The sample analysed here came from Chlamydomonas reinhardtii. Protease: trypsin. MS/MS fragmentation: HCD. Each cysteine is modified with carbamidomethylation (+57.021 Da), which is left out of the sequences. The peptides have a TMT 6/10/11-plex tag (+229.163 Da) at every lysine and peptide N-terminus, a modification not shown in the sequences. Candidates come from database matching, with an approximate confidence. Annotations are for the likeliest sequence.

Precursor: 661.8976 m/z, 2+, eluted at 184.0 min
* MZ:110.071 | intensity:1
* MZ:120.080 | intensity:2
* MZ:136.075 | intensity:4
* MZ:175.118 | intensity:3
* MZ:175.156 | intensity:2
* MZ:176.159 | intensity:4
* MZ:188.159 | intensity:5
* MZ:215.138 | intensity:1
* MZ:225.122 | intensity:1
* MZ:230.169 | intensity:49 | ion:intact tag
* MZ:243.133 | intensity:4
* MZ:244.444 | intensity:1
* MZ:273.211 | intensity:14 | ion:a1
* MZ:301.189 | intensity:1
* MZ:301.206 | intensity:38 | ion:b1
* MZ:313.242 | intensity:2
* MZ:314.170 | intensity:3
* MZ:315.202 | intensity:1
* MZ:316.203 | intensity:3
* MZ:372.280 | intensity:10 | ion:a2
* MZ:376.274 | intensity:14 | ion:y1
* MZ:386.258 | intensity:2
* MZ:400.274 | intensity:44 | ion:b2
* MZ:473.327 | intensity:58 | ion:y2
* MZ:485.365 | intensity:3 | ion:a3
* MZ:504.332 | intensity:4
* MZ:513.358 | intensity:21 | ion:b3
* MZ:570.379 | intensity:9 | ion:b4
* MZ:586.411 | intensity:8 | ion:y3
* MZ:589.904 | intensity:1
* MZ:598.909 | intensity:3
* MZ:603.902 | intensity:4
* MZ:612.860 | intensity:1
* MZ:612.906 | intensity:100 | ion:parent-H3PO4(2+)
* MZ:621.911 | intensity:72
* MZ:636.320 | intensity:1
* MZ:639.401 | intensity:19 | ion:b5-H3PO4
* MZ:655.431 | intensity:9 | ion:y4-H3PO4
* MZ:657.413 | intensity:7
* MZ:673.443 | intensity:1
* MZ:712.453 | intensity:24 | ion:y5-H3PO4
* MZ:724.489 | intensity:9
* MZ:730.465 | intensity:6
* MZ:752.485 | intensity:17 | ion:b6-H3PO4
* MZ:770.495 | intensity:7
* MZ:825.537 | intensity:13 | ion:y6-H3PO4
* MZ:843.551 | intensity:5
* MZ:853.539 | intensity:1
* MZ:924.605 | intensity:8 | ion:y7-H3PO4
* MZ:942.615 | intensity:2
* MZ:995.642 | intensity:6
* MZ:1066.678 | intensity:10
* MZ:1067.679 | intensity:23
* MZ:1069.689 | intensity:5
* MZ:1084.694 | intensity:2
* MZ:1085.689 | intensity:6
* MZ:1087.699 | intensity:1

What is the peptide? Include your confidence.
AVIGS(+79.97)LPK
Estimated probability: 99%
Runners-up: none in contention